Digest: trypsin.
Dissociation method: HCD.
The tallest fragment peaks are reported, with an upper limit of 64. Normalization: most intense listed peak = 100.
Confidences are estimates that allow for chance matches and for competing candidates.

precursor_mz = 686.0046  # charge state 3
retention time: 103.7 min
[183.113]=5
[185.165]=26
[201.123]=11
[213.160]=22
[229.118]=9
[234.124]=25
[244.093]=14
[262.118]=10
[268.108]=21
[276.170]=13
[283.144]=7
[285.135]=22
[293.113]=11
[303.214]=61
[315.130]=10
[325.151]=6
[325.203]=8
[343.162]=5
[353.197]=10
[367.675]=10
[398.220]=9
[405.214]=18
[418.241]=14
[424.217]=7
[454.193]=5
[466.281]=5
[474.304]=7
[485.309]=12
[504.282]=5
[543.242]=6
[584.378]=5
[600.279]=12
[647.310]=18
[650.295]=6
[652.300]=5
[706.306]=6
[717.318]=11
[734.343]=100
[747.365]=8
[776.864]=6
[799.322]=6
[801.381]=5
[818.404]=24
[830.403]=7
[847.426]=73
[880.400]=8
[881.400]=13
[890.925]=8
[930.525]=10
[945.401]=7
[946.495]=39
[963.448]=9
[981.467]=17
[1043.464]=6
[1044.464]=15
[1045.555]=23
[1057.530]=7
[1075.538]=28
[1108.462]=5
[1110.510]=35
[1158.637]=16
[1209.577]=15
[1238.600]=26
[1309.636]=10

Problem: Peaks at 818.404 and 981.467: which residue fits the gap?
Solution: Gap 163.063: tyrosine (Y), residue mass 163.063.

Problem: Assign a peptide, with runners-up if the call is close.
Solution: FKEVNEAYEVLSNDDKR (firm)

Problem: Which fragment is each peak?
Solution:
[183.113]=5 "LS-18 internal"
[185.165]=26 "VL-28 internal"
[201.123]=11 "LS internal"
[213.160]=22 "VL internal"
[229.118]=9 "EV internal"
[234.124]=25 "unassigned"
[244.093]=14 "NE internal"
[262.118]=10 "unassigned"
[268.108]=21 "unassigned"
[276.170]=13 "b2"
[283.144]=7 "unassigned"
[285.135]=22 "unassigned"
[293.113]=11 "YE internal"
[303.214]=61 "y2"
[315.130]=10 "NEA internal"
[325.151]=6 "EVN-18 internal"
[325.203]=8 "unassigned"
[343.162]=5 "EVN internal"
[353.197]=10 "unassigned"
[367.675]=10 "y6^2"
[398.220]=9 "unassigned"
[405.214]=18 "b3"
[418.241]=14 "y3"
[424.217]=7 "y7^2"
[454.193]=5 "unassigned"
[466.281]=5 "unassigned"
[474.304]=7 "unassigned"
[485.309]=12 "unassigned"
[504.282]=5 "b4"
[543.242]=6 "unassigned"
[584.378]=5 "unassigned"
[600.279]=12 "unassigned"
[647.310]=18 "y5"
[650.295]=6 "unassigned"
[652.300]=5 "unassigned"
[706.306]=6 "unassigned"
[717.318]=11 "y6-17"
[734.343]=100 "y6"
[747.365]=8 "b6"
[776.864]=6 "y13^2"
[799.322]=6 "unassigned"
[801.381]=5 "b7-17"
[818.404]=24 "b7"
[830.403]=7 "y7-17"
[847.426]=73 "y7"
[880.400]=8 "unassigned"
[881.400]=13 "unassigned"
[890.925]=8 "y15^2"
[930.525]=10 "unassigned"
[945.401]=7 "unassigned"
[946.495]=39 "y8"
[963.448]=9 "b8-18"
[981.467]=17 "b8"
[1043.464]=6 "unassigned"
[1044.464]=15 "unassigned"
[1045.555]=23 "unassigned"
[1057.530]=7 "y9-18"
[1075.538]=28 "y9"
[1108.462]=5 "unassigned"
[1110.510]=35 "b9"
[1158.637]=16 "unassigned"
[1209.577]=15 "b10"
[1238.600]=26 "y10"
[1309.636]=10 "y11"

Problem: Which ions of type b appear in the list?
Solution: b2, b3, b4, b6, b7, b8, b9 and b10.